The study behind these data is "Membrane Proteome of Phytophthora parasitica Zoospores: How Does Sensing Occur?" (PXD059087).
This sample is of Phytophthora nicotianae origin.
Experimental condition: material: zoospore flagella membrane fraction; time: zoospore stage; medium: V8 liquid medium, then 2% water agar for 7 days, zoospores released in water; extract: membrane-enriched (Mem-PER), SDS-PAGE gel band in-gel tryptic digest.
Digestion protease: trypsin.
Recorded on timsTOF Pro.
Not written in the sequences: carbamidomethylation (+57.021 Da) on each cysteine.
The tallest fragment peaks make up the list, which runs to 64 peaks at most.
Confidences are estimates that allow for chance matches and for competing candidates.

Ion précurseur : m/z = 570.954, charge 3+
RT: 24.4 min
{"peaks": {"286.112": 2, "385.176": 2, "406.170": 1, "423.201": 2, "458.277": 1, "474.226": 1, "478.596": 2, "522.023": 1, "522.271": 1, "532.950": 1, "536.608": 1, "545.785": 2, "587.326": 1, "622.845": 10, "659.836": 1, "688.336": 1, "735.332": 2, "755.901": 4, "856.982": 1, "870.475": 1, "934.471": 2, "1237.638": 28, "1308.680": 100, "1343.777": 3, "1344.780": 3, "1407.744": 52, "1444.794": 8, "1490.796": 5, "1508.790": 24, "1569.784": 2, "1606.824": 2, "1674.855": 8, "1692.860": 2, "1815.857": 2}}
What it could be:
* DSTVAFRPTDVVTM[+15.9949]R, 99%
Modified residues: oxidation on M14
Molecular formula: C72H119N21O25S
Calculated mass: 1709.8407 Da
Intensity explained: 82%
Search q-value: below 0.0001
Observed mass: 1709.840 Da
Order not fixed by the main ion series: D1-S2, P8-V11, T13-R15
Explained peaks:
ion	m/z
b4-H2O	385.18
y3-NH3	406.17
y3	423.20
b5	474.23
y4	522.27
y9²⁺	545.79
y8-CH4SO	870.48
y8	934.47
y10	1237.64
y11	1308.68
y12	1407.74
y13-CH4SO	1444.79
y13-H2O	1490.80
y13	1508.79